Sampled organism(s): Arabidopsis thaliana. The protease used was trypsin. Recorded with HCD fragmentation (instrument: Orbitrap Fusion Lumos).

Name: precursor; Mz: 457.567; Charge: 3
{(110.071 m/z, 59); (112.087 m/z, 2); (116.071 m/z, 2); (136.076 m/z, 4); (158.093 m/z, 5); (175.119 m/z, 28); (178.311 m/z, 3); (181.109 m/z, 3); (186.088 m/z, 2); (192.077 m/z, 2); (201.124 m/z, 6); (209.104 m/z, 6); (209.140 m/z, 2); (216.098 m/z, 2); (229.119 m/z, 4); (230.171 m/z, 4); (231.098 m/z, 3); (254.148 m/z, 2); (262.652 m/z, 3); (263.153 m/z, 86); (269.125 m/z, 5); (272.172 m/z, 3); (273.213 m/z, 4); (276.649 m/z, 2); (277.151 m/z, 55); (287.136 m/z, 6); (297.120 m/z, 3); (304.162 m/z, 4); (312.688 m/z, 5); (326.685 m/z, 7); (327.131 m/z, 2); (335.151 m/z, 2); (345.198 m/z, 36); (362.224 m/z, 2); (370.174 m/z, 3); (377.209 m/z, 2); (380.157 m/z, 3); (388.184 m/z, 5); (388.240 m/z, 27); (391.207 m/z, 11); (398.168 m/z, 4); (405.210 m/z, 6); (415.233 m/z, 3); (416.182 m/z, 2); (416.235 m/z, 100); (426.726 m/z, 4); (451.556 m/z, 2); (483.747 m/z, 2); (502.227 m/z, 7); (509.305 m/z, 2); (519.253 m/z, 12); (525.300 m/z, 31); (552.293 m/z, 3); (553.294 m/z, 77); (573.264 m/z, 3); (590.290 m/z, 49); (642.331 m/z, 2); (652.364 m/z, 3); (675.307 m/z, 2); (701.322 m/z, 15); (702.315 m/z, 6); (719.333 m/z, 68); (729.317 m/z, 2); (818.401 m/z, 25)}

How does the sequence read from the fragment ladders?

The precursor appears at m/z 457.567 with charge 3+; its neutral mass is 1369.679 Da.

y series, reading in from the C-terminus, initial value water plus a proton (19.018):
y1 175.119: +156.101 = R
y2 304.162: +129.043 = E
y3 405.210: +101.048 = T
y4 519.253: +114.043 = N
y5 590.290: +71.037 = A
y6 719.333: +129.043 = E
y7 818.401: +99.068 = V
Gap from the last y ion to MH+: 552.29 = perhaps H + W, after taking off the terminal +229.16 (order unknown)

Reading the b ions from the N-terminus, with a proton (1.007) as the start:
b1 345.198: +344.191 = D with the terminal +229.16
b2 416.235: +71.037 = A
b3 553.294: +137.059 = H
b4 652.364: +99.070 = V

The peptide [+229.1629]-DAHVEANTER is the match, with a theoretical mass of 1369.679 Da.

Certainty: 99%
Fragment assignments:
m/z 110.071: imm. H
m/z 112.087: imm. R-17
m/z 158.093: y1-17
m/z 175.119: y1
m/z 181.109: int(AH-28)
m/z 186.088: int(AN)
m/z 201.124: int(VE-28)
m/z 209.104: int(AH)
m/z 216.098: int(NT)
m/z 229.119: int(VE)
m/z 230.171: intact tag
m/z 231.098: int(TE)
m/z 277.151: b3^2
m/z 287.136: y2-17
m/z 304.162: y2
m/z 326.685: b4^2
m/z 345.198: b1
m/z 388.184: y3-17
m/z 388.240: a2
m/z 391.207: b5^2
m/z 405.210: y3
m/z 416.235: b2
m/z 426.726: b6^2
m/z 483.747: b7^2
m/z 502.227: y4-17
m/z 519.253: y4
m/z 525.300: a3
m/z 553.294: b3
m/z 573.264: y5-17
m/z 590.290: y5
m/z 652.364: b4
m/z 701.322: y6-18
m/z 719.333: y6
m/z 818.401: y7